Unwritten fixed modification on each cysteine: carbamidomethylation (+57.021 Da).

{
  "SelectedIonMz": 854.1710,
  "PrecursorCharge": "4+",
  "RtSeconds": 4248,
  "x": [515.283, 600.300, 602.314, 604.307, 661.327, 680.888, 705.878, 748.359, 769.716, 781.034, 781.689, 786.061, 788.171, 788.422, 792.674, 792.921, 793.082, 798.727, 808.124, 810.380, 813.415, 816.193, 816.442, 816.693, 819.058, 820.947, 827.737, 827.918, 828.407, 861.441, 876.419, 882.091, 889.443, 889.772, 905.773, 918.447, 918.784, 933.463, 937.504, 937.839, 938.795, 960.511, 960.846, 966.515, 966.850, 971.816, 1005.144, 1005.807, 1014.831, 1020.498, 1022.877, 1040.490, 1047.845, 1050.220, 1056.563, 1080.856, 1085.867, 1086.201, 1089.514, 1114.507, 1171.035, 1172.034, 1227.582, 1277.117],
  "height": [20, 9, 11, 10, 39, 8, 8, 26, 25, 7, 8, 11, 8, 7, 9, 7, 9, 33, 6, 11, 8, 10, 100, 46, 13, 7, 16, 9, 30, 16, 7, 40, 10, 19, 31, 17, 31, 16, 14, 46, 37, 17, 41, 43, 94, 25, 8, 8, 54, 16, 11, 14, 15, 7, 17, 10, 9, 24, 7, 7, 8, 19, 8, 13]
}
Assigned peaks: 604.31 [y6]; 661.33 [y7 +G]; 748.36 [y8 +S]; 861.44 [y9 +I]; 960.51 [y10 +V]; 769.72 [y23^3+]; 798.73 [y24^3+ +S]; 827.74 [y25^3+ +S]; 882.09 [y26^3+ +Y]; 905.77 [y27^3+ +A]; 938.80 [y28^3+ +V]; 971.82 [y29^3+ +V]; 1014.83 [y30^3+ +E]; 1047.85 [y31^3+ +V]; 1085.87 [y32^3+ +N]; 600.30 [b6]; 933.46 [b9 +VAY]; 1020.50 [b10 +S]; 1114.51 [b22^2+]; 1171.04 [b23^2+ +I]; 1227.58 [b24^2+ +L]; 1277.12 [b25^2+ +V]; 1056.56 [y11-17]; 1089.51 [b11-18]; 1086.20 [y32^3+ iso1]
Sequences that fit:
#1 SANVEVVAYSSPAHGTSFSNEAILVISGDSGAVR with a sodium ion in place of a proton (+21.982 Da) (unlocalised) [90%]
Neutral mass: 3412.655 Da

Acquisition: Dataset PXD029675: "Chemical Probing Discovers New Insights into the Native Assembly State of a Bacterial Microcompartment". The sample was prepared from Salmonella enterica subsp. enterica serovar Typhimurium str. LT2. The sample: strain: LT2; treatment: DSSO cross-linker. Peptides were produced with trypsin as the protease. The spectra come from Orbitrap Fusion Lumos, and fragmentation was by CID.